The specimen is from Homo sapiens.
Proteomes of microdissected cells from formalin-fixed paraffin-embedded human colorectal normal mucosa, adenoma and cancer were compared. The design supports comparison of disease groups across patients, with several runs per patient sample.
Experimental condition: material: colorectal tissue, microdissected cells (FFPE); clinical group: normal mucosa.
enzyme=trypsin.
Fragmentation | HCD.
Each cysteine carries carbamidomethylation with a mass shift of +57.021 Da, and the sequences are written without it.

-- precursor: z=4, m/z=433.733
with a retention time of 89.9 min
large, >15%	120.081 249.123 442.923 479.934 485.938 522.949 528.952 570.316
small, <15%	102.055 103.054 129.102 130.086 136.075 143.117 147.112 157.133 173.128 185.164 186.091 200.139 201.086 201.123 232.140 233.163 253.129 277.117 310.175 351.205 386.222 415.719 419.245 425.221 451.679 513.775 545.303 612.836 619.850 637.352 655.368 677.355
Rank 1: FEEAVIARDRALEGR
Conf.: favoured
Alternative assignments: none found
Explained peaks: 102.055 is E immonium, 120.081 is F immonium, 201.086 is int EA, 232.140 is y2, 249.123 is a2, 277.117 is b2, 351.205 is y6++, 386.222 is y10+++, 419.245 is y11+++, 442.923 is y12+++, 485.938 is y13+++, 513.775 is y9-NH3++, 528.952 is y14+++, 545.303 is y5, 570.316 is y10-NH3++, 619.850 is y11-NH3++, 655.368 is y12-NH3++